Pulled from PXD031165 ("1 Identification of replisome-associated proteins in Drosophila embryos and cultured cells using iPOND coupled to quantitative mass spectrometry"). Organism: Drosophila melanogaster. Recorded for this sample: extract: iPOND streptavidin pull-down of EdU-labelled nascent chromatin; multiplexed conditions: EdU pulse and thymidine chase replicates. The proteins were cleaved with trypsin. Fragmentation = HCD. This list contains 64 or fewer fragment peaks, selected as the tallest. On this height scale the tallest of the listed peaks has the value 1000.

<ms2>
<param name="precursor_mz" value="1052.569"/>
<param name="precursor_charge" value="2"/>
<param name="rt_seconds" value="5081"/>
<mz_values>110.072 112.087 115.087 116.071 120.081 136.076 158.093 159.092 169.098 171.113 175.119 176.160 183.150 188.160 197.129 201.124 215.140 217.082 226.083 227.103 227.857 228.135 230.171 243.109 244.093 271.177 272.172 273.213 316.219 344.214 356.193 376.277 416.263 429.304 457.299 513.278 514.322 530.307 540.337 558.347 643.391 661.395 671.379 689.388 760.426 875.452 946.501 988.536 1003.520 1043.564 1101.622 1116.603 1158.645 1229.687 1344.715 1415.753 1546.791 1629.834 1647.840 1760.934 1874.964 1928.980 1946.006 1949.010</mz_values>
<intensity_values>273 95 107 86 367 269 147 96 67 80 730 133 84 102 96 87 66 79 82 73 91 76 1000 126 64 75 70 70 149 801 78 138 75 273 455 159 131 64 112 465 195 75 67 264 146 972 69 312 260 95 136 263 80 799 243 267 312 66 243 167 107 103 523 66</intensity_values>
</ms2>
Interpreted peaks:
imm(R-NH3)	112.09
y1-NH3	158.09
LG internal	171.11
y1	175.12
LT-H2O internal	197.13
LT internal	215.14
SE internal	217.08
IN internal	228.14
cleaved tag	230.17
NQ internal	243.11
y2-NH3	271.18
a1	316.22
b1	344.21
INQ internal	356.19
y3	416.26
a2	429.30
b2	457.30
y4-NH3	513.28
y4	530.31
b3-H2O	540.34
b3	558.35
y5	643.39
a4	661.40
b4-H2O	671.38
b4	689.39
b5	760.43
b6	875.45
y8	946.50
b7	988.54
y9	1003.52
precursor-H2O²⁺	1043.56
b8	1101.62
y10	1116.60
b9	1158.65
y11	1229.69
y12	1344.72
y13	1415.75
y14	1546.79
y15-H2O	1629.83
y15	1647.84
y16	1760.93
Candidate sequences:
  [+229.1629]-NLTMADILGSSEINQLR (confidence 99%)
Modified residues: a TMT 6/10/11-plex tag on the N-terminus | Calculated monoisotopic mass: 2103.1197 Da | Share of listed intensity explained: 76% | Cleavages seen: 13 of 16 | Neutral mass: 2103.123 Da | Residues the ladder does not order: S10-E12, Q15-L16